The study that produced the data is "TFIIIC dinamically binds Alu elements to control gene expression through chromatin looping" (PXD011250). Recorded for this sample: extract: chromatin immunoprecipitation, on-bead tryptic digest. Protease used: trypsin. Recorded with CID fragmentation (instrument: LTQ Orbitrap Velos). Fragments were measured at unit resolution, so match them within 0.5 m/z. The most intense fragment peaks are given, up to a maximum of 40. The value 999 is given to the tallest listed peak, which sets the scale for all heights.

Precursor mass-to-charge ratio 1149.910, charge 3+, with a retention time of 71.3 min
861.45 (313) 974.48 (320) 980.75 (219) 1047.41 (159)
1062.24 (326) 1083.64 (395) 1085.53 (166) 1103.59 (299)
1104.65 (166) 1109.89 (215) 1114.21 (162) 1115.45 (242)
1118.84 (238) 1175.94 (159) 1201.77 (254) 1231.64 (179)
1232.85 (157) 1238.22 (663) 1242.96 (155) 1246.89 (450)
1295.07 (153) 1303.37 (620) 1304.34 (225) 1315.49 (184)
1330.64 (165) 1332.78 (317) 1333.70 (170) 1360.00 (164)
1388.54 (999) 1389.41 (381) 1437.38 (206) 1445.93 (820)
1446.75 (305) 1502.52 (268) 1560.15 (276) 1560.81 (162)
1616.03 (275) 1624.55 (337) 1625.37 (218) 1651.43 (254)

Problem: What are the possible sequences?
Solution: TVEDLDGLIQQIYRDQDLTQEIAMEHFVK, firm

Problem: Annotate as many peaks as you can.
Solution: y7 (861.45), y8 (974.48), y16++ (980.75), y17++ (1062.24), y27+++ (1083.64), y9-H2O (1085.53), y9 (1103.59), y9 isotope (1104.65), y18++ (1118.84), y10 (1231.64), y20++ (1246.89), y21++ (1303.37), y11 (1332.78), y11 isotope (1333.70), y22++ (1360.00), y23++ (1388.54), y24++ or y12 (1445.93), y25++ (1502.52), y26++ (1560.15), y13 (1560.81), y27++ (1624.55), b28++ (1651.43)

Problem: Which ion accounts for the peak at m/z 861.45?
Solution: m/z: 861.45 | Ion: y7 | Description: the last 7 residues (AMEHFVK), charge 1+

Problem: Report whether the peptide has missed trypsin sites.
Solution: 1, namely after R14.

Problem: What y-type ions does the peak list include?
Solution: y7, y8, y9, y10, y11, y13, y16, y17, y18, y20, y21, y22, y23, y25, y26 and y27.